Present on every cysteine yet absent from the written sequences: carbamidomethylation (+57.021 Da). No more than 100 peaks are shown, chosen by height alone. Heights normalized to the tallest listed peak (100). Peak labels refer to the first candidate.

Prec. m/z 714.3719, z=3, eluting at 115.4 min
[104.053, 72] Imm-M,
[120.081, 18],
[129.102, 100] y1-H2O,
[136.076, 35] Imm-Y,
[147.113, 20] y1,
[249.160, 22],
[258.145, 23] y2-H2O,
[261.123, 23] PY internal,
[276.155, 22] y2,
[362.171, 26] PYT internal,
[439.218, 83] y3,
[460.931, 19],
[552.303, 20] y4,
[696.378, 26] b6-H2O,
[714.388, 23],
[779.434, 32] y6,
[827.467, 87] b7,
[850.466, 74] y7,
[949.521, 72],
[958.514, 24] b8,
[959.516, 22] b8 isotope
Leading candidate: [-17.0265]-QIKPYTLMSM[+15.9949]VANLLYEK - 0.75; alternatively [-17.0265]-QIKPYTLM[+15.9949]SMVANLLYEK - 0.20
Taxon: Homo sapiens
Precursor neutral mass: 2140.094 Da

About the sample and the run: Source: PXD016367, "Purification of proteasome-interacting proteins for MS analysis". Sample origin: Homo sapiens. Digestion protease: trypsin. Run on Q Exactive, fragmented with HCD.